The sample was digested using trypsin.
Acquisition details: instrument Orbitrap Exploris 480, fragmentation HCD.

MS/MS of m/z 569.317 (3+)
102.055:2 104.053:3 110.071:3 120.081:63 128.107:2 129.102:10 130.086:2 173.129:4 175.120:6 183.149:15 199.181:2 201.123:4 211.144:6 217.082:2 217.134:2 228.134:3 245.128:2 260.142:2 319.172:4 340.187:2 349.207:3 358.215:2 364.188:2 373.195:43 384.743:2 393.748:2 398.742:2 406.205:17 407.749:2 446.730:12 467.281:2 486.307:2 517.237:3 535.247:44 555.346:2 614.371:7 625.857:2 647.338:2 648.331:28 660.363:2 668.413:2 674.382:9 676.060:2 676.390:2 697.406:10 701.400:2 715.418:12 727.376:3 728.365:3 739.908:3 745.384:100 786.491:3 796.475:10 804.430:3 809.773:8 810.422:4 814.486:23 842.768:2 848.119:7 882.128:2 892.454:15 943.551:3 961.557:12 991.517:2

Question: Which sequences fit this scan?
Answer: MKLLGATVFPIESGSR
Certainty: confident, 99%

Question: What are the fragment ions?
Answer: {"102.06": "imm. E", "104.05": "imm. M", "120.08": "imm. F", "173.13": "int. TV-CO", "175.12": "y_1", "183.15": "int. PI-CO", "201.12": "int. TV", "211.14": "int. PI", "217.08": "int. ES", "245.13": "y_2-NH3", "260.14": "b_2", "319.17": "y_3", "340.19": "int. PIE", "349.21": "b_7-H2O++", "358.22": "b_7++", "364.19": "y_7-H2O++", "373.20": "y_7++", "398.74": "b_8-H2O++", "406.21": "y_4", "407.75": "b_8++", "446.73": "y_8++", "486.31": "b_4", "517.24": "y_5-H2O", "535.25": "y_5", "614.37": "b_6", "648.33": "y_6", "697.41": "b_7-H2O", "715.42": "b_7", "727.38": "y_7-H2O", "728.37": "y_7-NH3", "745.38": "y_7", "786.49": "a_8", "796.48": "b_8-H2O", "814.49": "b_8", "892.45": "y_8", "943.55": "b_9-H2O", "961.56": "b_9", "991.52": "y_9"}

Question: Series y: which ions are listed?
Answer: y1, y3, y4, y5, y6, y7, y8 and y9.

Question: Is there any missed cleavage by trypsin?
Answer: Yes: after K2 (1 in all).

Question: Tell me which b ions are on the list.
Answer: b2, b4, b6, b7, b8 and b9.